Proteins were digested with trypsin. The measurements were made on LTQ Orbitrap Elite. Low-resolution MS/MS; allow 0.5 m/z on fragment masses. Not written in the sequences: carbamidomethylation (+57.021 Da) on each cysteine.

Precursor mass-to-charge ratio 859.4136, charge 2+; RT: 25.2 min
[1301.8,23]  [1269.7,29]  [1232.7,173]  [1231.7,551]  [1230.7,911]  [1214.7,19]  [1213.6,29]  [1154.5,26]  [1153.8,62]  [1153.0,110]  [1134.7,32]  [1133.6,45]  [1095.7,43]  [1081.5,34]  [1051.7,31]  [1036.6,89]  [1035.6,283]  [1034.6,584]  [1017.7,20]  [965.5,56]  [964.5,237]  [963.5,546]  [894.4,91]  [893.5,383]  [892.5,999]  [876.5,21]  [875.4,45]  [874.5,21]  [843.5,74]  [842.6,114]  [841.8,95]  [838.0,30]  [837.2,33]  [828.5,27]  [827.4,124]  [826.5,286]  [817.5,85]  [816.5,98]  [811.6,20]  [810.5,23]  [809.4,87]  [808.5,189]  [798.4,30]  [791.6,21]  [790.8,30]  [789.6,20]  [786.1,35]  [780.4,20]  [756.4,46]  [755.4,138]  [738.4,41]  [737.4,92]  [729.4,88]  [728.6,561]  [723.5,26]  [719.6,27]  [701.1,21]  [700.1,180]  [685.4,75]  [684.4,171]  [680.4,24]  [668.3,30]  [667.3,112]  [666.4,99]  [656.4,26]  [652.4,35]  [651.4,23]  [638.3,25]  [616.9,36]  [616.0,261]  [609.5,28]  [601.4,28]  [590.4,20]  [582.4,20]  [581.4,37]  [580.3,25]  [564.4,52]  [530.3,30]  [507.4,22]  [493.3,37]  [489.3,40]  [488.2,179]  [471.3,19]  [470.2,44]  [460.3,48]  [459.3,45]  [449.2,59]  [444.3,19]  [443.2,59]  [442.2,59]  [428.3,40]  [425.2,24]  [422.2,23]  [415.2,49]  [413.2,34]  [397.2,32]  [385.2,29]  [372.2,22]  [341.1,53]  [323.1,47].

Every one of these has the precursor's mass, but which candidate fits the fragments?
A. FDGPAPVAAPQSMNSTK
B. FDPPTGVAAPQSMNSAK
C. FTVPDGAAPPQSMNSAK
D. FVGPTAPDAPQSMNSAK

Which one? A, FDGPAPVAAPQSMNSTK. Ion matches (b and y): 20 for A, 4 for B, 4 for C and 2 for D.

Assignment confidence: confident, 99%
Annotation: 449.2 -> y4, 580.3 -> y5, 667.3 -> y6, 892.5 -> y8, 963.5 -> y9, 1034.6 -> y10, 1133.6 -> y11, 1230.7 -> y12, 616.0 -> y12++, 651.4 -> y13++, 700.1 -> y14++, 728.6 -> y15++, 488.2 -> b5, 684.4 -> b7, 755.4 -> b8, 826.5 -> b9, 1051.7 -> b11, 1269.7 -> b13, 874.5 -> y8-H2O, 875.4 -> y8-NH3, 1213.6 -> y12-NH3, 470.2 -> b5-H2O, 666.4 -> b7-H2O, 737.4 -> b8-H2O, 808.5 -> b9-H2O, 460.3 -> a5, 656.4 -> a7, 471.3 -> b5-H2O iso1, 489.3 -> b5 iso1, 668.3 -> y6 iso1, 685.4 -> b7 iso1, 738.4 -> b8-H2O iso1, 756.4 -> b8 iso1, 809.4 -> b9-H2O iso1, 827.4 -> b9 iso1, 876.5 -> y8-NH3 iso1, 893.5 -> y8 iso1, 964.5 -> y9 iso1, 1035.6 -> y10 iso1, 1134.7 -> y11 iso1, 1214.7 -> y12-NH3 iso1, 1231.7 -> y12 iso1